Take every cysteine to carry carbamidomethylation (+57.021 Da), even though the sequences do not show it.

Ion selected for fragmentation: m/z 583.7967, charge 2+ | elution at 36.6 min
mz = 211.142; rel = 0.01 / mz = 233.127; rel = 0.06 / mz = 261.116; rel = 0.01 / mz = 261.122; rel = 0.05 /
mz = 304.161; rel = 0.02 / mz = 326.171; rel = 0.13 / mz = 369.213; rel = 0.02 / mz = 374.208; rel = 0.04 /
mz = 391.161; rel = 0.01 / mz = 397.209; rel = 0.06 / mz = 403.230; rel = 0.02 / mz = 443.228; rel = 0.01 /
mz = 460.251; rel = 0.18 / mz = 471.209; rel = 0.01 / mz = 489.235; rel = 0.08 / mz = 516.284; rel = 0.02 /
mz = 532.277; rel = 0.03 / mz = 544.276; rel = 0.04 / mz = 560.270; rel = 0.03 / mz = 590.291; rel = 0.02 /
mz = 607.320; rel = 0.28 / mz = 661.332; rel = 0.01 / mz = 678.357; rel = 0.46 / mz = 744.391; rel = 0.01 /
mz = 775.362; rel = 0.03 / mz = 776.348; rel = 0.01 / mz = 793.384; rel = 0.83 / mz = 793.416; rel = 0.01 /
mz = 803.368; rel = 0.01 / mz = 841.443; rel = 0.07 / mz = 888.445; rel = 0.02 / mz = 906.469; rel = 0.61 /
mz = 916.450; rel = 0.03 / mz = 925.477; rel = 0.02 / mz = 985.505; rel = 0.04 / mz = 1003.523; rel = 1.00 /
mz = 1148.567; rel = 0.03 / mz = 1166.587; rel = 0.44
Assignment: YPLDAFGVER
Reliability: confident
Mods: none
Formula: C54H79N13O16
Precursor error: +1.8 ppm
Bond coverage: 8 of 9
Protein: Lipoprotein (CCNA_02597, A0A0H3C9H7)
Protein positions: 104-113
Neutral mass: 1165.579 Da
Order taken from the database: E9-R10
Ions assigned:
1003.523  y9
793.384  y7
906.469  y8
678.357  y6
1166.587  parent
607.320  y5
460.251  y4
326.171  internal PLD
489.235  b4
233.127  a2
397.209  internal PLDA
261.122  b2
374.208  b3
544.276  internal PLDAF
985.505  y9-18
532.277  a5
560.270  b5
304.161  y2
403.230  y3
590.291  y5-17
391.161  internal DAFG
443.228  y4-17
661.332  y6-17

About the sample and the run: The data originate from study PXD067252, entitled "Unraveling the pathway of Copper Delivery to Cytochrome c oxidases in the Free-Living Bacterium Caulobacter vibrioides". Origin (species): Caulobacter vibrioides NA1000. Sample conditions: strain: NA1000; material: whole cells. The proteins were cleaved with trypsin. The measurements were made on timsTOF Pro.